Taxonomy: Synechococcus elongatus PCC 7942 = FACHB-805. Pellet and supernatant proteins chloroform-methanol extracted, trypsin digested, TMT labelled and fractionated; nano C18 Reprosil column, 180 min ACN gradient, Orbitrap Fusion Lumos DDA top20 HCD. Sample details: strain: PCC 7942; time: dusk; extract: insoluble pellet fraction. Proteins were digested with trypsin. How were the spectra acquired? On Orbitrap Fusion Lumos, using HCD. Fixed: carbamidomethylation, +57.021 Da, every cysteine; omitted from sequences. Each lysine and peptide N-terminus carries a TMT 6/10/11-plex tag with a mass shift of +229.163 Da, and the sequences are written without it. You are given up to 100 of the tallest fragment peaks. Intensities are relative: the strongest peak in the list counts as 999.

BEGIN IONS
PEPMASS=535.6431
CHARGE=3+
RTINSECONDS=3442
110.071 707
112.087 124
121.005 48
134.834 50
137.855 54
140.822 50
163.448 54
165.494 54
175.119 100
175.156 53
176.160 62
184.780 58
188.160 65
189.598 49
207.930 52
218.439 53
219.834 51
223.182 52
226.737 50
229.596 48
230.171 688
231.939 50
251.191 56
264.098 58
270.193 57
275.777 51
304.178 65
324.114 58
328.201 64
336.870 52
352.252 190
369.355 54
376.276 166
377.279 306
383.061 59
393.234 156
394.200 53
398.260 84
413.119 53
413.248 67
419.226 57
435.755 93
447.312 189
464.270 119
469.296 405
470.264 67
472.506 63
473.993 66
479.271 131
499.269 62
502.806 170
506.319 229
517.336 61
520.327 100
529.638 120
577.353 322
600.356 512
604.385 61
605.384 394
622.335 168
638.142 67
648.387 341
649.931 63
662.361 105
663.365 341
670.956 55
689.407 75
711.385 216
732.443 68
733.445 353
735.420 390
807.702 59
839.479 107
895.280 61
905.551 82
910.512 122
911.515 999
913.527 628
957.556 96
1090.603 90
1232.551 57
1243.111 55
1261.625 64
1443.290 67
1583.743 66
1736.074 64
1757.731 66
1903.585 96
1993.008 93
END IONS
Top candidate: YLVQHSAGSGK - 99%
Modified residues: only the fixed ones
Elemental formula: C66[13C]8H119N17[15N]2O20
Calculated monoisotopic mass: 1603.9088 Da
Explained intensity: 34%
Bonds covered: 9 of 10
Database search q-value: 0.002
Taxon: Synechococcus elongatus
Order not shown by the fragments: S9-G10
Interpreted peaks: imm. H 110.071; whole tag 230.171; y1 376.276; b1 393.234; b5++ 435.755; b6-H2O++ 470.264; b6++ 479.271; b2 506.319; y3 520.327; prec-H2O+++ 529.638; y4 577.353; b3 605.384; y5 648.387; b4 733.445; y6 735.420